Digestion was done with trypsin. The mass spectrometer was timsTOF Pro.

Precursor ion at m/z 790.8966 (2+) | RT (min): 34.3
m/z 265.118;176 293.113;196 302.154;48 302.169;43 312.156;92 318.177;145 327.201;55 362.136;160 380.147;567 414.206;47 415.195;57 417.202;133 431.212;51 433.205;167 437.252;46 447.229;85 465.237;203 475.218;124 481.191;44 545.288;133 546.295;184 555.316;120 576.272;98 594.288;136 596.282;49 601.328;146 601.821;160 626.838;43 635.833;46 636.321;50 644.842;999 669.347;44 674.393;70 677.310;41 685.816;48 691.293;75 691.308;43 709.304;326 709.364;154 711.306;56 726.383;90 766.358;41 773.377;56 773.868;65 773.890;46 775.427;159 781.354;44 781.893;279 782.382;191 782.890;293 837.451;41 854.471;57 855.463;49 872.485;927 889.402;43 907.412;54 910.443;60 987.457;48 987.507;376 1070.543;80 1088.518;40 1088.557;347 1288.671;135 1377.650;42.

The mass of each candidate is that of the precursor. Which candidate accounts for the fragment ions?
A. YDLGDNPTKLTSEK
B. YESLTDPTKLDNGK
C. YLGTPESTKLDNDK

Final answer: B, YESLTDPTKLDNGK. How many b and y ions does each candidate match? 1 for A, 18 for B and 1 for C.

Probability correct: 0.99
Matched peaks:
mz,ion
644.842,y12++
872.485,y8+
380.147,b3+
987.507,y9+
1088.557,y10+
709.304,b6+
782.890,precursor-NH3++ isotope
781.893,precursor-H2O++
293.113,b2+
782.382,precursor-NH3++
546.295,y5+
265.118,a2+
433.205,y4+
362.136,b3-H2O+
775.427,y7+
709.364,y13++
601.328,y11++
318.177,y3+
594.288,b5+
1288.671,y12+
417.202,SLTD internal
475.218,b4-H2O+
555.316,PTKLD internal
576.272,b5-H2O+
1070.543,y10-H2O+
691.293,b6-H2O+
674.393,y6+
415.195,y4-H2O+
854.471,y8-H2O+
327.201,PTK internal
907.412,b8+
431.212,ESLT internal
636.321,y12-NH3++
855.463,y8-NH3+
635.833,y12-H2O++
889.402,b8-H2O+
302.169,SLT internal
1377.650,b12+